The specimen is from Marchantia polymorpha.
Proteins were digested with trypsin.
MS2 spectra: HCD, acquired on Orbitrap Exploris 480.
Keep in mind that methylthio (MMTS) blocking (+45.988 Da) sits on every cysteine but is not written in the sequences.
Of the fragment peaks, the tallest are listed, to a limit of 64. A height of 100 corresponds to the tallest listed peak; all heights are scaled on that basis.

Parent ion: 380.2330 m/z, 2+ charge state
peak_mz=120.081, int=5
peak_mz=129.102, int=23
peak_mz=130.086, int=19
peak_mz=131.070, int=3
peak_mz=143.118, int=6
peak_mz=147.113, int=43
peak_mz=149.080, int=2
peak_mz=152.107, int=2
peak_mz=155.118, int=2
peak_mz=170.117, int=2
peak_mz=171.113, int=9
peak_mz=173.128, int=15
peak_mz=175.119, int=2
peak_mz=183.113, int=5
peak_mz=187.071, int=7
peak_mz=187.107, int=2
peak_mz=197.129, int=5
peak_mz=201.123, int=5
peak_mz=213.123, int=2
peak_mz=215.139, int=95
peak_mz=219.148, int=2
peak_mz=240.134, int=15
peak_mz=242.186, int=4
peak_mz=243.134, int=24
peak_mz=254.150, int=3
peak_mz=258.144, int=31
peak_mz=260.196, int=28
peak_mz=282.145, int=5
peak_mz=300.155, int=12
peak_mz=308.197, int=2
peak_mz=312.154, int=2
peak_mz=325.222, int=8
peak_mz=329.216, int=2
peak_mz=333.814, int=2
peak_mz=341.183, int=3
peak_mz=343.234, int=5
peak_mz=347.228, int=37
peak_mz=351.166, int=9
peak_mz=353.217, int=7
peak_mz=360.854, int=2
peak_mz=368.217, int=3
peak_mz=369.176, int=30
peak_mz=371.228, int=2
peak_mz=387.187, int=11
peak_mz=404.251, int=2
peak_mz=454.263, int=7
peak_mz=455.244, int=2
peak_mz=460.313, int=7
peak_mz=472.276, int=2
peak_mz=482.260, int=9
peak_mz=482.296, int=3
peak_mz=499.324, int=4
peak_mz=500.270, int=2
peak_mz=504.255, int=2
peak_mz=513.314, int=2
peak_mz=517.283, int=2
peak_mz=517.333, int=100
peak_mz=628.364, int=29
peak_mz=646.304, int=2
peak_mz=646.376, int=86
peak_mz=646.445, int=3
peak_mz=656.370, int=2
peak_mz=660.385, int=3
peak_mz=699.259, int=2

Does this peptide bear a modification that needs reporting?
No modification to report.

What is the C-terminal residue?
Lysine, symbol K.

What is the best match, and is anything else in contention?
LEGLSIK
Assignment confidence: high
Next best: none

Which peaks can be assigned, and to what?
517.333 = y5; 215.139 = a2; 646.376 = y6; 147.113 = y1; 347.228 = y3; 258.144 = GLS internal; 628.364 = y6-H2O; 260.196 = y2; 243.134 = b2; 129.102 = y1-H2O; 130.086 = y1-NH3; 173.128 = LS-CO internal; 240.134 = GLS-H2O internal; 300.155 = b3; 387.187 = EGLS internal; 171.113 = GL internal; 482.260 = b5-H2O; 187.071 = EG internal; 460.313 = y4; 143.118 = GL-CO internal; 201.123 = LS internal; 282.145 = b3-H2O; 183.113 = LS-H2O internal; 499.324 = y5-H2O; 242.186 = y2-H2O; 371.228 = precursor-H2O²⁺; 472.276 = a5; 500.270 = b5; 329.216 = y3-H2O

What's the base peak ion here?
m/z 517.333 is labelled y5, which refers to the last 5 residues (GLSIK), charge 1+.

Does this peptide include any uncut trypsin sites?
Missed sites: 0.